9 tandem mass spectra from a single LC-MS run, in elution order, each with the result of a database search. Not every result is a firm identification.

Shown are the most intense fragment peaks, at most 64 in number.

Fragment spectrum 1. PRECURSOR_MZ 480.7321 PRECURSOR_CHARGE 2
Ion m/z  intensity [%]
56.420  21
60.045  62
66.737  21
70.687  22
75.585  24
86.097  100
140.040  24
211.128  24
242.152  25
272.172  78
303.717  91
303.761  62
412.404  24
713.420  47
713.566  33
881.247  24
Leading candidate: IQANM(ox)DPR, 90%
Monoisotopic mass: 959.4495 Da | Precursor mass error: +0.2 ppm | Share of listed intensity explained: 30% | Stretches of unproven order: I1-Q2, A3-D6, P7-R8
Matched peaks: 86.097 -> L/I immonium | 242.152 -> b2 | 272.172 -> y2

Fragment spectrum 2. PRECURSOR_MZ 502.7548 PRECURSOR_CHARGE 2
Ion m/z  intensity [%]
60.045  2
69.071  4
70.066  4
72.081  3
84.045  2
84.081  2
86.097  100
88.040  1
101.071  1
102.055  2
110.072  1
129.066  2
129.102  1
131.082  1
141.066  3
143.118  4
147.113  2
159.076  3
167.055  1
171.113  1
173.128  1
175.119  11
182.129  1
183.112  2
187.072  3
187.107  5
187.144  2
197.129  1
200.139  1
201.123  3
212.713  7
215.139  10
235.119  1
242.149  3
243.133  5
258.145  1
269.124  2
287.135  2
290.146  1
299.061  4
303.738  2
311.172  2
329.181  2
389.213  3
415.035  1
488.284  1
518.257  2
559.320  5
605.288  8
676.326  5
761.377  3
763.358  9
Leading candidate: AGISASEVDR, 99%
Monoisotopic mass: 1003.4934 Da | Precursor mass error: +1.6 ppm | Share of listed intensity explained: 72% | Stretches of unproven order: A1-G2
Matched peaks: 60.045 -> S immonium | 72.081 -> V immonium | 84.045 -> E-H2O immonium | 86.097 -> L/I immonium | 88.040 -> D immonium | 101.071 -> a2 | 102.055 -> E immonium | 129.066 -> b2 | 131.082 -> int. SA-CO | 141.066 -> int. SA-H2O | 143.118 -> int. GI-CO | 159.076 -> int. SA | 171.113 -> int. GI | 173.128 -> int. IS-CO | 175.119 -> y1 | 183.112 -> int. IS-H2O | 201.123 -> int. IS | 242.149 -> b3 | 258.145 -> int. GIS | 290.146 -> y2 | 311.172 -> b4-H2O | 329.181 -> b4 | 389.213 -> y3 | 518.257 -> y4 | 605.288 -> y5 | 676.326 -> y6 | 763.358 -> y7

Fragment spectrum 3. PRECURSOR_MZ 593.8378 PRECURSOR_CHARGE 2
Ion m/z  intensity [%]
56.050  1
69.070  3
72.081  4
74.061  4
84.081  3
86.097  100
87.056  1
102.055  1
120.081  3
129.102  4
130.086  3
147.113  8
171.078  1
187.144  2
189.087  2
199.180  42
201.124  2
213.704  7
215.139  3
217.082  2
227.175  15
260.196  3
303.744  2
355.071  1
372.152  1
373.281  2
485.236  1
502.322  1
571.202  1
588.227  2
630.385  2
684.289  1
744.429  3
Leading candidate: ILTDNGAEIIK, 99%
Monoisotopic mass: 1185.6605 Da | Precursor mass error: +0.5 ppm | Share of listed intensity explained: 87% | Stretches of unproven order: T3-D4, G6-A7
Matched peaks: 74.061 -> T immonium | 84.081 -> K-NH3 immonium | 86.097 -> L/I immonium | 87.056 -> N immonium | 102.055 -> E immonium | 129.102 -> y1-H2O | 130.086 -> y1-NH3 | 147.113 -> y1 | 187.144 -> int. LT-CO | 189.087 -> int. TD-CO | 199.180 -> a2 | 215.139 -> int. LT | 217.082 -> int. TD | 227.175 -> b2 | 260.196 -> y2 | 372.152 -> int. NGAE | 373.281 -> y3 | 502.322 -> y4 | 630.385 -> y6 | 744.429 -> y7

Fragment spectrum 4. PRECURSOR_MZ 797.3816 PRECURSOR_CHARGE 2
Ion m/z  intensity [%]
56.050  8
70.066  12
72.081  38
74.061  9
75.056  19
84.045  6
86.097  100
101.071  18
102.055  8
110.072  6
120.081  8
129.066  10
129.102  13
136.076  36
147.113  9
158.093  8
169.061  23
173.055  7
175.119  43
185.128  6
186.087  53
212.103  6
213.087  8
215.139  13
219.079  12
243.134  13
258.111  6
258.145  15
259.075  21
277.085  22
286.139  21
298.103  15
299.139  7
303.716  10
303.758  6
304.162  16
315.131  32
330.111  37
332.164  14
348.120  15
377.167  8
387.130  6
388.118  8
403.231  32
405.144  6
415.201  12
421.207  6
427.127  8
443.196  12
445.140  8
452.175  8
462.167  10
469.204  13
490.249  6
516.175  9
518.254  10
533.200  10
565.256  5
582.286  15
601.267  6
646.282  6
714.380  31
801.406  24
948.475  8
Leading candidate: GQEM(ox)ALFSPVDVER, 99%
Monoisotopic mass: 1592.7505 Da | Precursor mass error: -1.1 ppm | Share of listed intensity explained: 70% | Stretches of unproven order: G1-Q2, P9-V10
Matched peaks: 70.066 -> P immonium | 72.081 -> V immonium | 84.045 -> E-H2O immonium | 86.097 -> L/I immonium | 101.071 -> Q immonium | 102.055 -> E immonium | 120.081 -> F immonium | 158.093 -> a2 | 169.061 -> b2-NH3 | 175.119 -> y1 | 185.128 -> int. AL | 186.087 -> b2 | 219.079 -> int. M(ox)A | 258.111 -> int. QE | 259.075 -> int. EM(ox)-H2O | 277.085 -> int. EM(ox) | 298.103 -> b3-NH3 | 304.162 -> y2 | 315.131 -> b3 | 330.111 -> int. EM(ox)A-H2O | 332.164 -> int. M(ox)AL | 348.120 -> int. EM(ox)A | 403.231 -> y3 | 405.144 -> int. QEM(ox) | 445.140 -> b4-NH3 | 462.167 -> b4 | 469.204 -> b5-CH4SO | 516.175 -> b5-NH3 | 518.254 -> y4 | 533.200 -> b5 | 582.286 -> b6-CH4SO | 646.282 -> b6 | 714.380 -> y6 | 801.406 -> y7 | 948.475 -> y8

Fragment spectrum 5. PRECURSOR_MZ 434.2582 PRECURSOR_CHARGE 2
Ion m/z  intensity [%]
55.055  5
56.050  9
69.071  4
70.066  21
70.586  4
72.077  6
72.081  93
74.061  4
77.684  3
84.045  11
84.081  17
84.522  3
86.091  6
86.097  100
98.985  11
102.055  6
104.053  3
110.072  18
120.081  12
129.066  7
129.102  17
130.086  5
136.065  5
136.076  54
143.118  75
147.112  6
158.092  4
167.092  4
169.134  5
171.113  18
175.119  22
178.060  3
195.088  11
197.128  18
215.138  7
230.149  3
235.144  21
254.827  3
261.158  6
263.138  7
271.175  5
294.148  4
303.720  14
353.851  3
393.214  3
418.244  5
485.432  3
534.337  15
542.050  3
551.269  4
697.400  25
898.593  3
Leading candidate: AVYVFLR, 70%
Matched peaks: 72.081 -> V immonium | 86.097 -> L/I immonium | 120.081 -> F immonium | 136.076 -> Y immonium | 143.118 -> a2 | 158.092 -> y1-NH3 | 171.113 -> b2 | 175.119 -> y1 | 235.144 -> int. VY-CO | 261.158 -> int. FL | 263.138 -> int. VY | 271.175 -> y2-NH3 | 418.244 -> y3-NH3 | 534.337 -> y4 | 697.400 -> y5

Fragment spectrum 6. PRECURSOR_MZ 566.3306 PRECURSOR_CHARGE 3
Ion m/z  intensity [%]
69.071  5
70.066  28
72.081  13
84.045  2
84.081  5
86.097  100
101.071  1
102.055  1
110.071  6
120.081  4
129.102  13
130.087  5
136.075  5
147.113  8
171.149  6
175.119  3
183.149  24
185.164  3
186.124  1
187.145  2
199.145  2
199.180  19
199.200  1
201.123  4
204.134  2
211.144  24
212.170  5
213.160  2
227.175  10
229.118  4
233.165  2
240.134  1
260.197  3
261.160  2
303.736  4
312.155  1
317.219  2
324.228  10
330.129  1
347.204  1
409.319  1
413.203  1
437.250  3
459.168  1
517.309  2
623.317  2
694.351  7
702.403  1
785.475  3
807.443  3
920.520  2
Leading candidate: ILVVDDEKPISDIIK, 90%
Monoisotopic mass: 1695.9659 Da | Precursor mass error: +2.4 ppm | Share of listed intensity explained: 78% | Stretches of unproven order: V3-K8, P9-D12
Matched peaks: 70.066 -> P immonium | 72.081 -> V immonium | 84.045 -> E-H2O immonium | 84.081 -> K-NH3 immonium | 86.097 -> L/I immonium | 102.055 -> E immonium | 129.102 -> y1-H2O | 130.087 -> y1-NH3 | 147.113 -> y1 | 171.149 -> int. VV-CO | 183.149 -> int. PI-CO | 185.164 -> int. LV-CO | 187.145 -> y3++ | 199.145 -> int. VV | 199.180 -> a2 | 201.123 -> int. IS | 211.144 -> int. PI | 213.160 -> int. LV | 227.175 -> b2 | 229.118 -> int. DI | 260.197 -> y2 | 330.129 -> int. VDD | 413.203 -> int. PISD | 459.168 -> int. VDDE | 785.475 -> y7

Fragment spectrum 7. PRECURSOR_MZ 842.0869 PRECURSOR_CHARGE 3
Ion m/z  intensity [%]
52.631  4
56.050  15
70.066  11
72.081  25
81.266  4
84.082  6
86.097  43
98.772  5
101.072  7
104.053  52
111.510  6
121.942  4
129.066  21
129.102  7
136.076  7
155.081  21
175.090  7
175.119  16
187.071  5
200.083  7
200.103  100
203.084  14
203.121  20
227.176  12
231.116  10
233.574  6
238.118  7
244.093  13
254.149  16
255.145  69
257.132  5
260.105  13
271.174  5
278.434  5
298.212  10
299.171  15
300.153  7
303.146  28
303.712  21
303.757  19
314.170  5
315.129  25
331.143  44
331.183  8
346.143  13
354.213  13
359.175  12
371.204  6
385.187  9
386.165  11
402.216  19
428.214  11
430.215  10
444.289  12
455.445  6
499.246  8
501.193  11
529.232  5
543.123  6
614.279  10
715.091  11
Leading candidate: AGAMVDAGADAIILDSAHGQSEGVLR, 60%
Matched peaks: 72.081 -> V immonium | 86.097 -> L/I immonium | 101.072 -> a2 | 104.053 -> M immonium | 129.066 -> b2 | 175.119 -> y1 | 200.103 -> b3 | 244.093 -> int. DAG | 260.105 -> int. GAM | 271.174 -> y2-NH3 | 298.212 -> int. AII | 300.153 -> int. DAI | 303.146 -> a4 | 315.129 -> int. DAGA | 331.143 -> b4 | 346.143 -> int. MVD | 359.175 -> int. GAMV | 402.216 -> a5 | 430.215 -> b5 | 444.289 -> y4

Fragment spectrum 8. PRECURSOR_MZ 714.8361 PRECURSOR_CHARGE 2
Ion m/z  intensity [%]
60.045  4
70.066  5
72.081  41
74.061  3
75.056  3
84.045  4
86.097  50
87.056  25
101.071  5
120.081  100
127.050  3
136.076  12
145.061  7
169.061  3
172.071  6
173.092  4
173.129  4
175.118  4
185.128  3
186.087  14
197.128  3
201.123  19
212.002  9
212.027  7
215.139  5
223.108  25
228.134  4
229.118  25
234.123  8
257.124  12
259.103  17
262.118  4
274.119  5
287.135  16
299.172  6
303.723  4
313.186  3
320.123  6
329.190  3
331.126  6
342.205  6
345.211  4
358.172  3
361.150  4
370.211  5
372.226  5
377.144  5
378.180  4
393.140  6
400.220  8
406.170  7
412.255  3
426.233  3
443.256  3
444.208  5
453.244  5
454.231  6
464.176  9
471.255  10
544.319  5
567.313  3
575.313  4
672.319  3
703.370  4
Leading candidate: VELTNDYISGNFG, 90%
Monoisotopic mass: 1427.6569 Da | Precursor mass error: +0.5 ppm | Share of listed intensity explained: 68% | Stretches of unproven order: V1-E2, T4-D6, Y7-N11, F12-G13
Matched peaks: 60.045 -> S immonium | 72.081 -> V immonium | 74.061 -> T immonium | 84.045 -> E-H2O immonium | 86.097 -> L/I immonium | 87.056 -> N immonium | 120.081 -> F immonium | 127.050 -> int. SG-H2O | 136.076 -> Y immonium | 145.061 -> int. SG | 172.071 -> int. GN | 197.128 -> int. LT-H2O | 201.123 -> a2 | 215.139 -> int. LT | 223.108 -> y2 | 229.118 -> b2 | 234.123 -> int. NF-CO | 259.103 -> int. SGN | 262.118 -> int. NF | 320.123 -> y3-NH3 | 331.126 -> int. TND | 342.205 -> b3 | 377.144 -> y4-NH3 | 393.140 -> int. NDY | 406.170 -> int. SGNF | 444.208 -> int. LTND | 464.176 -> y5-NH3 | 672.319 -> b6

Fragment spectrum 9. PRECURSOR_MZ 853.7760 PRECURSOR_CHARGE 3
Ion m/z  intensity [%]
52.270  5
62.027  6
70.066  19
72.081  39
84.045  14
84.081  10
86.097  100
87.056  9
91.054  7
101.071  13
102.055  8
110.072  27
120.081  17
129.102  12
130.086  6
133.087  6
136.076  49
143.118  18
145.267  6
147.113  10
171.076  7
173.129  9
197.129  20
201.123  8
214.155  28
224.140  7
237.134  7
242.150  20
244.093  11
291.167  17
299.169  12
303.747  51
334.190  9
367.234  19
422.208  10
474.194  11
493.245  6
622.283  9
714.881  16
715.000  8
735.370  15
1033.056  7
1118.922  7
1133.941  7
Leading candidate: QLGIPVHVSISTDYNTVIEAMGSK, 90%
Monoisotopic mass: 2558.3050 Da | Precursor mass error: +0.4 ppm | Share of listed intensity explained: 73% | Stretches of unproven order: Q1-L2, I4-V17, G22-S23
Matched peaks: 70.066 -> P immonium | 72.081 -> V immonium | 84.045 -> E-H2O immonium | 84.081 -> K-NH3 immonium | 86.097 -> L/I immonium | 87.056 -> N immonium | 101.071 -> a1 | 102.055 -> E immonium | 110.072 -> H immonium | 129.102 -> y1-H2O | 130.086 -> y1-NH3 | 136.076 -> Y immonium | 147.113 -> y1 | 173.129 -> int. SI-CO | 197.129 -> int. PV | 201.123 -> int. SI | 214.155 -> a2 | 224.140 -> b2-H2O | 237.134 -> int. VH | 242.150 -> b2 | 291.167 -> y3 | 299.169 -> b3 | 334.190 -> int. PVH | 367.234 -> int. GIPV | 422.208 -> y4 | 493.245 -> y5 | 622.283 -> y6 | 735.370 -> y7

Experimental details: Species of origin: Fructobacillus tropaeoli. Conditions of this sample: strain: CRL 2034; material: cell-free extract; medium: MRSf; time: 24 h growth; extract: size-exclusion chromatography selenium peak fraction, trypsin digest. Cleaved with trypsin. Instrument used: Q Exactive HF. Fragmentation used: HCD.